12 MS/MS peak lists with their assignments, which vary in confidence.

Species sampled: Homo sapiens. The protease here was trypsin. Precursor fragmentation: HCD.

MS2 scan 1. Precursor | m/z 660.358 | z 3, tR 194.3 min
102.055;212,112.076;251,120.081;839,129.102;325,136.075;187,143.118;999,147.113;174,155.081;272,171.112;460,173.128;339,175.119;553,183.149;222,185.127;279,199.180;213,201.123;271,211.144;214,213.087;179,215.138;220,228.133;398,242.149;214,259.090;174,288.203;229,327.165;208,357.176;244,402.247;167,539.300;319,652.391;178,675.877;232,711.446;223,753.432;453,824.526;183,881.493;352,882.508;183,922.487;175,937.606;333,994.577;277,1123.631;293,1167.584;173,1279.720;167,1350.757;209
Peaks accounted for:
- 102.055: imm E
- 143.118: a2
- 171.112: b2
- 173.128: int TV-CO
- 175.119: y1
- 201.123: int TV
- 215.138: int TL
- 228.133: int NL
- 242.149: int LQ
- 259.090: int EE
- 288.203: y2
- 402.247: y3
- 539.300: y4
- 652.391: y5
- 675.877: y11++
- 753.432: y6
- 881.493: y7
- 994.577: y8
- 1123.631: y9
- 1279.720: y10
- 1350.757: y11
Top hit: GLEETVARELQTLHNLR (0.99)
PTMs: none | Cleavages seen: 12 of 16 | Precursor neutral mass: 1978.052 Da

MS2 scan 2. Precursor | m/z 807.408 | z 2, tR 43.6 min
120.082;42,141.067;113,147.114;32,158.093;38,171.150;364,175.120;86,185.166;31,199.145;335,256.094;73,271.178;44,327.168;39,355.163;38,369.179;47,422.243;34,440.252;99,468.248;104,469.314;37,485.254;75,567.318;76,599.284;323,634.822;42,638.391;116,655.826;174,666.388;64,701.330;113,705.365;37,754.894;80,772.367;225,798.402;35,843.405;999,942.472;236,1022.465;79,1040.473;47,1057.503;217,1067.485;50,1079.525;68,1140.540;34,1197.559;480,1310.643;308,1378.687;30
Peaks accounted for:
- 120.082: imm F
- 158.093: y1-NH3
- 175.120: y1
- 485.254: y3
- 701.330: y5
- 772.367: y6
- 798.402: precursor-H2O++
- 843.405: y7
- 942.472: y8
- 1040.473: y9-NH3
- 1057.503: y9
Top hit: [Carbamyl]-IVIGMDVAASEFYR (0.99)
PTMs: carbamylation on the N-terminus | Cleavages seen: 7 of 13 | Precursor neutral mass: 1612.801 Da

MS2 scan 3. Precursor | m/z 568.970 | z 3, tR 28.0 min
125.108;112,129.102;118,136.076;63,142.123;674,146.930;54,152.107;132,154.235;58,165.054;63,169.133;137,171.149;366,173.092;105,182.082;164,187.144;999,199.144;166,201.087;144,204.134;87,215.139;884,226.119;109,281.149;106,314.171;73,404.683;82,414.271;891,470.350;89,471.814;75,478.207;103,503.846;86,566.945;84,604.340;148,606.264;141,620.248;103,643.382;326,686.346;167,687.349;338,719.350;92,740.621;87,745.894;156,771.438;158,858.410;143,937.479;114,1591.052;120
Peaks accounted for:
- 129.102: y1-H2O
- 187.144: a2
- 204.134: y2
- 215.139: b2
- 226.119: int PQ
- 414.271: y4
- 478.207: int PQHD
- 643.382: y6
- 771.438: y7
Top hit: LTPQHDQ[Deamidated]IQTQPLGK (0.45) / LTPQ[Deamidated]HDQIQTQPLGK (0.40)
The doubt is over which residue is modified.
Precursor neutral mass: 1703.888 Da

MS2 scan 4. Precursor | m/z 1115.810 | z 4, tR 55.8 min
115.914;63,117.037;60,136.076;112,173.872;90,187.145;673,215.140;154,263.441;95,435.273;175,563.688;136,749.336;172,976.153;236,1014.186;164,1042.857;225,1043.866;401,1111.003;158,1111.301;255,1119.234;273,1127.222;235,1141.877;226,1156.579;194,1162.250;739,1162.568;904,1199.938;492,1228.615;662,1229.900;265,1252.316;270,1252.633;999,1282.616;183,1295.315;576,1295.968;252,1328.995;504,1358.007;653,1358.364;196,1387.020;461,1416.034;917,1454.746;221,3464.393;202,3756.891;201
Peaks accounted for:
- 136.076: imm Y
- 187.145: a2
- 215.140: b2
- 435.273: y3
- 976.153: y24+++
- 1042.857: y26+++
- 1111.301: precursor-NH3++++
- 1228.615: y31+++
Top hit: TLSSSTQASIEIDSLYEGIDFYTSITRARFEELNADLFR as its M+1 isotope (0.55)
Precursor neutral mass: 4459.211 Da (M+1 peak)

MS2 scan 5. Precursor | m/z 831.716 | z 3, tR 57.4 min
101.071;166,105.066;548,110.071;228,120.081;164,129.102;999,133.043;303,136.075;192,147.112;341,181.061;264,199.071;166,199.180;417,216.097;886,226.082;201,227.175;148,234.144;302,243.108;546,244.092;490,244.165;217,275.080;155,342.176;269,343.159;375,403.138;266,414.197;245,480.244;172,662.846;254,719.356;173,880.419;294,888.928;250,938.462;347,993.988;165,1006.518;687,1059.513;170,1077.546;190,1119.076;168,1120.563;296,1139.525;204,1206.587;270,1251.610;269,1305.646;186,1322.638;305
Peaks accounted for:
- 101.071: imm Q
- 129.102: y1-H2O
- 133.043: imm C(cam)
- 147.112: y1
- 199.071: b2-NH3
- 216.097: b2
- 234.144: y2
- 342.176: int NQV
- 343.159: int VQD
- 403.138: int QC[Carbamidomethyl]N
- 719.356: y6
- 880.419: y15-NH3++
- 888.928: y15++
- 938.462: y16++
- 1059.513: y18++
- 1077.546: y9
- 1139.525: y19++
- 1206.587: y10
- 1305.646: y11
Top hit: SQC[Carbamidomethyl]NQVQDDLVETEKNLEESK (0.99)
PTMs: carbamidomethylation on C3 | Cleavages seen: 10 of 20 | Precursor neutral mass: 2492.126 Da

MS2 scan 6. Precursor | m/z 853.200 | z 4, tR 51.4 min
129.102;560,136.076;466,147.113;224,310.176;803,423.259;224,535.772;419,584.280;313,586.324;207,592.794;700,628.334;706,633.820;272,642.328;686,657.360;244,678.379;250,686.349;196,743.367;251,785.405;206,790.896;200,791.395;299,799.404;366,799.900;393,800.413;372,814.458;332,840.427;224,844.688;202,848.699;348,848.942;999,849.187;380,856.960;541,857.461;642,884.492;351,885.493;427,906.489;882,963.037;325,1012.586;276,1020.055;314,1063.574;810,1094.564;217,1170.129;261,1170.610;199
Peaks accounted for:
- 129.102: y1-H2O
- 136.076: imm Y
- 147.113: y1
- 310.176: y2
- 423.259: y3
- 535.772: b8++
- 584.280: b9-NH3++
- 586.324: y4
- 592.794: b9++
- 633.820: b10-NH3++
- 642.328: b10++
- 657.360: y5
- 678.379: y11++
- 790.896: b13-NH3++
- 791.395: b13-NH3++ isotope
- 799.404: b13++
- 799.900: b13++ isotope
- 800.413: y13++
- 840.427: b14-NH3++
- 848.699: precursor-NH3++++
- 848.942: b14++
- 856.960: y14++
- 857.461: y14++ isotope
- 884.492: y7
- 885.493: y7 isotope
- 906.489: y15++
- 963.037: y16++
- 1012.586: y8
- 1020.055: y17++
- 1063.574: y18++
- 1170.129: y20++
Top hit: KWRVENQENVSNLVIEDTELKQVAYIYK as its M+1 isotope (0.90)
PTMs: none | Cleavages seen: 16 of 27 | Precursor neutral mass: 3408.771 Da (M+1 peak)

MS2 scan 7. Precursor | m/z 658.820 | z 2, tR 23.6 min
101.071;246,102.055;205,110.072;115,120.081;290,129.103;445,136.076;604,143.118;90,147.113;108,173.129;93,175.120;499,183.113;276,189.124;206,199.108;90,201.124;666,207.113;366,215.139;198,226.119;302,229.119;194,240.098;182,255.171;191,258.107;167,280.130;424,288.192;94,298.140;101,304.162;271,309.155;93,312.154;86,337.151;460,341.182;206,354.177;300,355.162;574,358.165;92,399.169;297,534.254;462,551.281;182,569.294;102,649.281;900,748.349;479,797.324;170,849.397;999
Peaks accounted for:
- 101.071: imm Q
- 102.055: imm E
- 173.129: int TV-CO
- 175.120: y1
- 183.113: a2
- 201.124: int TV
- 215.139: int LT
- 280.130: b3-H2O
- 298.140: b3
- 304.162: y2
- 337.151: b4-H2O
- 355.162: b4
- 534.254: y4
- 551.281: b6-H2O
- 569.294: b6
- 649.281: y5
- 748.349: y6
- 849.397: y7
Top hit: [Gln->pyro-Glu]-QVSGLTVDTEER (0.99)
PTMs: cyclisation to pyroglutamate on the N-terminus | Cleavages seen: 8 of 11 | Precursor neutral mass: 1315.625 Da

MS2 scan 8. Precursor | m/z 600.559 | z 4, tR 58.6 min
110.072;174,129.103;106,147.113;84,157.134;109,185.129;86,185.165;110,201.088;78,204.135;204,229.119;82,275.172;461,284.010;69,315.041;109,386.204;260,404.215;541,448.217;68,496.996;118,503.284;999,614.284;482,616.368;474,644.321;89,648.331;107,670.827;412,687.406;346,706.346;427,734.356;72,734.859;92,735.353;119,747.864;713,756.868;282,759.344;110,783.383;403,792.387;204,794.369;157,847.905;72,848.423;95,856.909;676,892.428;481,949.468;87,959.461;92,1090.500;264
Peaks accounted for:
- 110.072: imm H
- 129.103: y1-H2O
- 147.113: y1
- 157.134: int LA-CO
- 185.129: int LA
- 201.088: int AE
- 204.135: y2
- 229.119: int VE
- 275.172: y3
- 386.204: y4-H2O
- 404.215: y4
- 503.284: y5
- 614.284: b10++
- 616.368: y6
- 644.321: b5
- 670.827: b11++
- 687.406: y7
- 706.346: b12++
- 747.864: b13-H2O++
- 756.868: b13++
- 759.344: b6
- 783.383: b14-H2O++
- 792.387: b14++
- 847.905: b15-H2O++
- 856.909: b15++
- 892.428: b16++
- 959.461: b8
- 1090.500: b9
Top hit: WRVSDDTVMHLATAEALVEAGK (0.99)
PTMs: none | Cleavages seen: 16 of 21 | Precursor neutral mass: 2398.207 Da

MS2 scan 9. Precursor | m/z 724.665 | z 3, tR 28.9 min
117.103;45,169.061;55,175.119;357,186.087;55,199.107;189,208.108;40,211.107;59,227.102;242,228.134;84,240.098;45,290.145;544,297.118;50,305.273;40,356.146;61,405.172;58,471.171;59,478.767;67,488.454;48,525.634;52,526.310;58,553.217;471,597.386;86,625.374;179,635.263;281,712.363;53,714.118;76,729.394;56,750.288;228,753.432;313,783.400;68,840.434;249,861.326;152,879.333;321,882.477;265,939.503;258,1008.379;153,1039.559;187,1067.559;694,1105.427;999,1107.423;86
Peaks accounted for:
- 175.119: y1
- 186.087: int QG
- 199.107: int PE-CO
- 211.107: b2-NH3
- 227.102: int PE
- 228.134: b2
- 290.145: y2
- 356.146: int PEE
- 405.172: y3
- 471.171: int PEED
- 553.217: y9++
- 597.386: a6
- 625.374: b6
- 635.263: y5
- 750.288: y6
- 753.432: b7
- 861.326: y7-H2O
- 879.333: y7
- 882.477: b8
- 939.503: b9
- 1008.379: y8
- 1039.559: a10
- 1067.559: b10
- 1105.427: y9
Top hit: VQGRALQEGQPEEDETDDR (0.99)
PTMs: none | Cleavages seen: 13 of 18 | Precursor neutral mass: 2170.973 Da

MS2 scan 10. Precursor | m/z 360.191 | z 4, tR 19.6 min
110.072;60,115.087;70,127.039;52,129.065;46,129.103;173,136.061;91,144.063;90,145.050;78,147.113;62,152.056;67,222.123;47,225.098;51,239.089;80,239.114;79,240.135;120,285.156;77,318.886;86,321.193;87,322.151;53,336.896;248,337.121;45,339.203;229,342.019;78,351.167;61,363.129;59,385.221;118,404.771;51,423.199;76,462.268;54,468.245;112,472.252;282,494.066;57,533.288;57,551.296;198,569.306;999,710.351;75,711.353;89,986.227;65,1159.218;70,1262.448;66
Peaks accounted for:
- 110.072: imm H
- 129.103: y1-H2O
- 147.113: y1
- 225.098: int SH
- 239.114: int HT
- 240.135: b2-NH3
- 285.156: y5++
- 322.151: int PSH
- 339.203: b3-NH3
- 385.221: y3
- 423.199: int PSHT
- 468.245: b4-NH3
- 472.252: y4
- 551.296: y5-H2O
- 569.306: y5
- 710.351: b6-NH3
Top hit: QKVEQNAAPSHTK (0.90)
PTMs: none | Cleavages seen: 4 of 12 | Precursor neutral mass: 1436.735 Da

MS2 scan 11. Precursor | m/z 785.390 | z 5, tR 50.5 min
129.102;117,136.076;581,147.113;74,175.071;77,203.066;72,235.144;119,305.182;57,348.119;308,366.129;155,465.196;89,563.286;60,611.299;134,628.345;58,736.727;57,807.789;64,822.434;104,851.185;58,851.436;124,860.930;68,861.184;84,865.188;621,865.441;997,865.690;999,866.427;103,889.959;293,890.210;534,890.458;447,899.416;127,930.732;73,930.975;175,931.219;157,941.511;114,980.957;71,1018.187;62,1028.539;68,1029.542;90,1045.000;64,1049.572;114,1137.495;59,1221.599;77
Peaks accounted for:
- 129.102: y1-H2O
- 136.076: imm Y
- 147.113: y1
- 175.071: a2
- 203.066: b2
- 348.119: b3-H2O
- 366.129: b3
- 465.196: b4
- 860.930: b16++
- 980.957: y16++
- 1045.000: y17++
Top hit: DSYVGDEAQSKRGILTLKYPIEHGIITNWDDMEK as its M+1 isotope (0.55)
Precursor neutral mass: 3921.914 Da (M+1 peak)

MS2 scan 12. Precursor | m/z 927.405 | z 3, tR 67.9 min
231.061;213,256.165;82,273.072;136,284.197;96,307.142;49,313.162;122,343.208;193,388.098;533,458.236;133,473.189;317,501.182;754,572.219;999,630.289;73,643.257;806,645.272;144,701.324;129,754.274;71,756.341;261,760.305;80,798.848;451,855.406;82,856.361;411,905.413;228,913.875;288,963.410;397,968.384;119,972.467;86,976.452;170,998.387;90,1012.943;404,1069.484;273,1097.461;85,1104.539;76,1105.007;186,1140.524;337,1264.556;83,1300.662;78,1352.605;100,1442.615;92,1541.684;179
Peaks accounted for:
- 343.208: y3
- 458.236: y4
- 630.289: y6
- 701.324: y7
- 798.848: y16++
- 905.413: y9
- 976.452: y10
- 1104.539: y11
- 1264.556: y12
Top hit: [Carbamyl]-DDDIAALVVDNGSGMC[Carbamidomethyl]KAGFAGDDAPR (0.90)
PTMs: carbamylation on the N-terminus and carbamidomethylation on C16 | Cleavages seen: 9 of 26 | Precursor neutral mass: 2779.193 Da